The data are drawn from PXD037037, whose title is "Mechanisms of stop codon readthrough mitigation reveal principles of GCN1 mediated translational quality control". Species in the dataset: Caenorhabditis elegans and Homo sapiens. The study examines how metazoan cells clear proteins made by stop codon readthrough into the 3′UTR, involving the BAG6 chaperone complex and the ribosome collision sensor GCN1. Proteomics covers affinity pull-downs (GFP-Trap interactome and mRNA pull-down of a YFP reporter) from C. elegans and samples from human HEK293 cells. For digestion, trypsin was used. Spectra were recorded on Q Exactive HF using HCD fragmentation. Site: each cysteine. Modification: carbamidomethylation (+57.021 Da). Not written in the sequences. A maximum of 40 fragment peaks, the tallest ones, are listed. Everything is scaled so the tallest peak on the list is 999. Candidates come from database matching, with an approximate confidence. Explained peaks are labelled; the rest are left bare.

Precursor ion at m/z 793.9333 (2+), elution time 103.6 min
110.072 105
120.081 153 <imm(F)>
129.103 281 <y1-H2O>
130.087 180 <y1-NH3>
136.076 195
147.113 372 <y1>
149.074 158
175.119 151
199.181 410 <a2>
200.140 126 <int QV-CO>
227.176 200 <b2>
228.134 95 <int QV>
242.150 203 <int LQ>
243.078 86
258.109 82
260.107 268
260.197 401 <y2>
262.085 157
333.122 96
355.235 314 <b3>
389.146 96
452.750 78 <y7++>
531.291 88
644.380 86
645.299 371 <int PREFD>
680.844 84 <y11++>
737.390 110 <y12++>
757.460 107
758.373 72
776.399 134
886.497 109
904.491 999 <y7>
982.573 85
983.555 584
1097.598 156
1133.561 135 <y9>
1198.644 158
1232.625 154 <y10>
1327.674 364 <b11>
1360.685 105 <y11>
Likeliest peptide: ILQVNDPREFDLK, firm, 99%
Modified residues: none
Bonds covered: 7 of 12
Source protein: Calponin-homology (CH) domain-containing protein (fln-1, U4PBJ9)
Stretches of unproven order: N5-D6, P7-D11